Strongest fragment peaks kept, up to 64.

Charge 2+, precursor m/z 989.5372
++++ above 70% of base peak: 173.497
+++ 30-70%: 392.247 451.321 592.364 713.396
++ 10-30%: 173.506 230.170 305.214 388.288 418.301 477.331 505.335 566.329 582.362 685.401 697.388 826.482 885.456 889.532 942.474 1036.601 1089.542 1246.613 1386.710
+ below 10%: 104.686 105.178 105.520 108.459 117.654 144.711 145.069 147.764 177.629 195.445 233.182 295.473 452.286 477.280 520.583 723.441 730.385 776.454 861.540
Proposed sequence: [TMTpro]-SISPSIFGGMDMK[TMTpro]
Reliability: high, 99%
Also possible: none
Modifications: a TMTpro tag on the N-terminus and a TMTpro tag on K13 | Chemical formula: C75[13C]14H146N16[15N]4O25S2 | Calculated monoisotopic mass: 1977.0561 Da | Error: +1.9 ppm | Protein match: DNA replication licensing factor MCM5 (Mcm5, P49718) | Position in protein: 338-350 | Protein's organism: Mus musculus | Neutral mass: 1977.060 Da
Identified fragments:
mz,ion
451.321,y1
582.362,y2
697.388,y3
885.456,y5
942.474,y6
1089.542,y7
1386.710,y10
392.247,b1
505.335,b2
592.364,b3
776.454,b5
889.532,b6
1036.601,b7
861.540,a6
305.214,whole tag

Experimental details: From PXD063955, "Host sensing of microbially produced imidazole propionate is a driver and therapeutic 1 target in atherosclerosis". The specimen is from Mus musculus. Proteolysis was carried out with trypsin. Instrument and fragmentation method: Orbitrap Fusion, HCD.